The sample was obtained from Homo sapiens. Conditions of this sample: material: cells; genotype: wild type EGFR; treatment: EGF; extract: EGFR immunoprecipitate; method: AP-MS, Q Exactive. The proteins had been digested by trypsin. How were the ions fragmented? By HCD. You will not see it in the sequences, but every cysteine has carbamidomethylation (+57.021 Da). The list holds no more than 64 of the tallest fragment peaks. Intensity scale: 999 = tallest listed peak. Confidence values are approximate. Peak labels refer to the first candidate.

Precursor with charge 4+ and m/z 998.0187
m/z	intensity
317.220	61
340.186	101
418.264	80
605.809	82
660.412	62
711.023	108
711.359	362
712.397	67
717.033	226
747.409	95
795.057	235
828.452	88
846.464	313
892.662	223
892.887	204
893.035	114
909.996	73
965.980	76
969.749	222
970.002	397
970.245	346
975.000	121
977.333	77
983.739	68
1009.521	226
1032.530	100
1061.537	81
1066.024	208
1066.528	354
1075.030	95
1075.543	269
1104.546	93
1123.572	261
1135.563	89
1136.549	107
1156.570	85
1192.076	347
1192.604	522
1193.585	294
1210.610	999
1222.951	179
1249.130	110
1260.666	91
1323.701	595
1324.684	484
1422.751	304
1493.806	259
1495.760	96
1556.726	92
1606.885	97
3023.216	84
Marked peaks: y3 317.22; internal PLE 340.19; y4 418.26; y11++ 605.81; y6 660.41; y14++ 747.41; b14++ 828.45; y8 846.46; b15++ 910.00; b16-NH3++ 965.98; y34++++ 969.75; y34++++ isotope 970.00; y34++++ 2nd isotope 970.25; y9 1009.52; b18-H2O++ 1066.02; b18-NH3++ 1066.53; b18++ 1075.03; y10 1123.57; b19++ 1156.57; b20++ 1192.08; y11-H2O 1192.60; y11-NH3 1193.59; y11 1210.61; y22++ 1249.13; y12 1323.70; b23-H2O++ 1324.68; y13 1422.75; y14 1493.81; y15 1606.89
Ranking:
1. IPLENLQIIRGNMYYENSYALAVLSNYDANKTGLK	0.90
Share of listed intensity explained: 70% | From protein: Epidermal growth factor receptor (EGFR, P00533) | Residues: 99-133 | Species: Homo sapiens | Precursor neutral mass: 3988.046 Da